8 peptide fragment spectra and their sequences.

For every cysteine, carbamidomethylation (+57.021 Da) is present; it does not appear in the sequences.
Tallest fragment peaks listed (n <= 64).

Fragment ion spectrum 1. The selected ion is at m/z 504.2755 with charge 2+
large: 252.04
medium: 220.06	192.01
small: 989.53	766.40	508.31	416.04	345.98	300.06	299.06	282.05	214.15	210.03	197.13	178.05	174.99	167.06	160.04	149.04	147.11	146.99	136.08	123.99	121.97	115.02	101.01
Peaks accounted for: y1 (147.11); y4 (508.31); y6 (766.40); a2 (214.15)
Interpretation: QIEELTFK
Match probability: 0.90
Mods: none
Mass error: +2.9 ppm
Explained intensity: 3%
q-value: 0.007
Stretches of unproven order: Q1-I2, L5-F7

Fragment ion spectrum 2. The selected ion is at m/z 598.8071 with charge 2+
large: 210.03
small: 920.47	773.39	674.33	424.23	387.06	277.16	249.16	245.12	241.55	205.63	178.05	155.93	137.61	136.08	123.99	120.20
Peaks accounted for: y6 (674.33); y7 (773.39); y8 (920.47); b2 (277.16); b3 (424.23); a2 (249.16); immonium Y (136.08)
Interpretation: YLFVGEGQQR
Match probability: 0.90
Mods: none
Mass error: +0.9 ppm
Explained intensity: 18%
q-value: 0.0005
Stretches of unproven order: Y1-L2, G5-R10

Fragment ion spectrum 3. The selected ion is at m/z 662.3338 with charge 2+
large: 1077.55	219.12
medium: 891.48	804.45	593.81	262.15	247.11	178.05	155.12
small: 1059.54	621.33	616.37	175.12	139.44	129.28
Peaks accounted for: y1 (175.12); y5 (616.37); y7 (804.45); y8 (891.48); y10 (1077.55); b2 (247.11); y10-H2O (1059.54); a2 (219.12)
Interpretation: M[Oxidation]VGESTSTQVLR
Match probability: 0.90
Mods: oxidation on M1
Mass error: +2.3 ppm
Explained intensity: 73%
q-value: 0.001
Stretches of unproven order: M1-V2, G3-E4, T6-S7, T8-L11

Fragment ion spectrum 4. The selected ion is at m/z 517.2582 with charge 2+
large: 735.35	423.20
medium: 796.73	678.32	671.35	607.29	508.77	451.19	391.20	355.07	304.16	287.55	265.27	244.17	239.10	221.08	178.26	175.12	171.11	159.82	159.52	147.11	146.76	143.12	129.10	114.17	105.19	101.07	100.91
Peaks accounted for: y1 (175.12); y3 (451.19); y5 (607.29); y6 (678.32); y7 (735.35); b2 (171.11); y7-CH4SO (671.35); y8-H2O^2 (423.20); a2 (143.12); immonium Q (101.07)
Interpretation: VAQGAGVM[Oxidation]ER
Match probability: 0.99
Mods: oxidation on M8
Mass error: -0.4 ppm
Explained intensity: 53%
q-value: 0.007
Stretches of unproven order: V1-A2, G6-V7, M8-E9

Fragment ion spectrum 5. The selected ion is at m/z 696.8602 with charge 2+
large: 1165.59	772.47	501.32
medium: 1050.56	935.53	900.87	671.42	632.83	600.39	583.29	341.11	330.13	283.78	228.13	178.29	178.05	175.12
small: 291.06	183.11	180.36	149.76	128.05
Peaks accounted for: y1 (175.12); y4 (501.32); y5 (600.39); y6 (671.42); y7 (772.47); y8 (935.53); y9 (1050.56); y10 (1165.59); y10^2 (583.29); y11^2 (632.83); b3 (228.13); int VDD (330.13)
Interpretation: GAVDDYTAVPTKR
Match probability: 0.99
Mods: none
Mass error: +1.0 ppm
Explained intensity: 81%
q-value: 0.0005
Stretches of unproven order: G1-A2, P10-K12

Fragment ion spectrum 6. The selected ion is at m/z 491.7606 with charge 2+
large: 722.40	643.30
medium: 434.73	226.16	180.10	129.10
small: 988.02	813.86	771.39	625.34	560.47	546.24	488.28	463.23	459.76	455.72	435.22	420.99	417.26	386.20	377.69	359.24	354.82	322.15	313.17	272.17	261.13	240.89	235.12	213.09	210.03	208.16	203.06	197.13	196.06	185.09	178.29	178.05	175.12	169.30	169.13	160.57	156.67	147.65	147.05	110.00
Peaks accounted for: y1 (175.12); y3 (359.24); y4 (488.28); y5 (625.34); y5^2 (313.17); y6 (722.40); y7^2 (435.22); b2 (261.13); b2-CH4SO (197.13); p-CH4SO^2 (459.76)
Interpretation: LM[Oxidation]PHELAR
Match probability: 0.99
Mods: oxidation on M2
Mass error: +0.1 ppm
Explained intensity: 26%
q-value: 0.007
Stretches of unproven order: L6-A7

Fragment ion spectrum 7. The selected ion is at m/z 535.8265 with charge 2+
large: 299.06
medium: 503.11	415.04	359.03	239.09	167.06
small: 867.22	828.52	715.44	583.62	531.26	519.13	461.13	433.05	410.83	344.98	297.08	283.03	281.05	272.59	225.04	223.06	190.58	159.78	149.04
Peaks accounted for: y6 (715.44); y7 (828.52)
Interpretation: EIINLIIDK
Match probability: 0.90
Mods: none
Mass error: +0.1 ppm
Explained intensity: 2%
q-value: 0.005
Stretches of unproven order: E1-I2, N4-K9

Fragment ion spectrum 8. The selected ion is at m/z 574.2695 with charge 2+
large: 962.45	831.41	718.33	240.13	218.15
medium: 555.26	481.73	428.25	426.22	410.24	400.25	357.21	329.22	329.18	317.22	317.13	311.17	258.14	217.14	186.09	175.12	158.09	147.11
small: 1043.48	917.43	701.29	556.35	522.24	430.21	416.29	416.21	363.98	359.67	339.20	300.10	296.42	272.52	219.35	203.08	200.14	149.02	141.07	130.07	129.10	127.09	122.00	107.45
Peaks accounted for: y1 (175.12); y3 (426.22); y4 (555.26); y5 (718.33); y5^2 (359.67); y6 (831.41); y7 (962.45); y7^2 (481.73); b2 (186.09); b3 (317.13); b4 (430.21); b3-NH3 (300.10); a2 (158.09); int AM (203.08)
Interpretation: NAMLYENHR
Match probability: 0.99
Mods: none
Mass error: +0.4 ppm
Explained intensity: 49%
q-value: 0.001
Stretches of unproven order: N1-A2, N7-H8

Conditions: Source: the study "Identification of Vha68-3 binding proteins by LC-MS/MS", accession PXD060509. Organism of origin: Drosophila melanogaster. HA-tag immunoprecipitation from transfected S2 cells; SDS-PAGE, in-gel trypsin digestion, StageTip desalting; Easy-nLC 1200 C18 nanoLC, Orbitrap Fusion Lumos DDA with HCD; label-free quantification. The digest was prepared with trypsin. Tandem mass spectra were obtained on Orbitrap Fusion Lumos. Multiply charged fragments may be listed at their singly charged m/z, since the data were charge-deconvoluted.